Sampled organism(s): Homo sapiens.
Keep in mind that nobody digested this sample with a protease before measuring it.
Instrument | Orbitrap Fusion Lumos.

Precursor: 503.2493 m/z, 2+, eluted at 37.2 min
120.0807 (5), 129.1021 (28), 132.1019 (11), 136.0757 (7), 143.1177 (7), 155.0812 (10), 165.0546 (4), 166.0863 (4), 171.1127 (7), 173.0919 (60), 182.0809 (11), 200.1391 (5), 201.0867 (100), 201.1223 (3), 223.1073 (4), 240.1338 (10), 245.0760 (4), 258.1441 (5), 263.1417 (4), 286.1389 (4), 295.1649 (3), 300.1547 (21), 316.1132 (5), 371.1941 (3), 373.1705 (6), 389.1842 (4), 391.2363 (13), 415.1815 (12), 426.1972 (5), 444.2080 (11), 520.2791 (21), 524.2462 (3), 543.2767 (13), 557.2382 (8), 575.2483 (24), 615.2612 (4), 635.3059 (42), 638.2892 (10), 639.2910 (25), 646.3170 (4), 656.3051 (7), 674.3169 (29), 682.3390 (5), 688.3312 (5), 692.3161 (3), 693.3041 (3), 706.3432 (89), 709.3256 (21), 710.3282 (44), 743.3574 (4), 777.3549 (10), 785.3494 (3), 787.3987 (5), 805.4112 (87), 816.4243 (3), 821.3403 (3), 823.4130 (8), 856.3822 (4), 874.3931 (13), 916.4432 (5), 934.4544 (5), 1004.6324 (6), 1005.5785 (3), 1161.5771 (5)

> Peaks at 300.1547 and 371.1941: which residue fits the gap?
Observed difference: 71.0394. Matching residue: alanine (A). Residue mass: 71.0371.

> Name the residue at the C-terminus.
It is leucine or isoleucine (L/I).

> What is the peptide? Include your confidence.
AEVADEKML
Assignment confidence: 99%

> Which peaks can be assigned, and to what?
201.0867 b2
706.3432 y6
805.4112 y7
173.0919 a2
635.3059 y5
300.1547 b3
520.2791 y4
874.3931 b8
391.2363 y3
415.1815 int(EVAD)
132.1019 y1
444.2080 int(ADEK)
240.1338 int(EK-H2O)
171.1127 int(VA)
143.1177 int(VA-CO)
373.1705 int(DEK)
688.3312 y6-H2O
316.1132 int(ADE)
258.1441 int(EK)
916.4432 y8-H2O
787.3987 y7-H2O
934.4544 y8
263.1417 y2
615.2612 b6
389.1842 int(EKM)
743.3574 b7
286.1389 int(VAD)
245.0760 int(DE)
856.3822 b8-H2O
371.1941 b4

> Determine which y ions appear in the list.
y1, y2, y3, y4, y5, y6, y7 and y8.

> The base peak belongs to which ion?
The ion at m/z 201.0867 is b2, corresponding to the first 2 residues (AE), charge 1+.

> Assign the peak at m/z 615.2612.
The peak at m/z 615.2612 comes from b6, that is, the first 6 residues (AEVADE), charge 1+.

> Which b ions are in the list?
b2, b3, b4, b6, b7 and b8.